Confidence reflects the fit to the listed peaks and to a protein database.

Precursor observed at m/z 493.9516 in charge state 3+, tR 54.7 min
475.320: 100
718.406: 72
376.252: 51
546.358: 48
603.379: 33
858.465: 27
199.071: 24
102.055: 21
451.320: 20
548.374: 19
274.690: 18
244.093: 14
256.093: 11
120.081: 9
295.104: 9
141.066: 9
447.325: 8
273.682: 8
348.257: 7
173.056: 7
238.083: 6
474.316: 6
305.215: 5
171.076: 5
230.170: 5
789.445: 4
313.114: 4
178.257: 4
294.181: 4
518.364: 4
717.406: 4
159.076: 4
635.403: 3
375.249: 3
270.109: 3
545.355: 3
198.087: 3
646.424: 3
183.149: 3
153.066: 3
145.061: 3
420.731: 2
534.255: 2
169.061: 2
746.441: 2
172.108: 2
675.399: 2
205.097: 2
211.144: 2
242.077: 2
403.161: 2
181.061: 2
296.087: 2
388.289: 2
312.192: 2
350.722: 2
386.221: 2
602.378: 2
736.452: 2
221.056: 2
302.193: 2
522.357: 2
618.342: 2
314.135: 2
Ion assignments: {"Imm-E": 102.055, "Imm-F": 120.081, "b_2": 205.097, "y_2^2": 274.690, "tag ion": 305.215, "y_1": 451.320, "b_5": 534.255, "y_2": 548.374, "y_3": 635.403, "y_4": 736.452}
Call: FGISEPLTSPK[TMTpro] [0.85]
Mods: a TMTpro tag on K11 | Calculated monoisotopic mass: 1478.8305 Da | Matched intensity: 16% | Bonds covered: 6 of 10 | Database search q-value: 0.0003 | Protein match: Titin (Ttn, A2ASS6) | Location: 20861-20871

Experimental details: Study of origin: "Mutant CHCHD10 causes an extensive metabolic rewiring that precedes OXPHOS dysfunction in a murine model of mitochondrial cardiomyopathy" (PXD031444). Sample from Mus musculus. Conditions of this sample: material: heart. enzyme=trypsin. Fragment spectra were generated by HCD and measured on Orbitrap Fusion Lumos.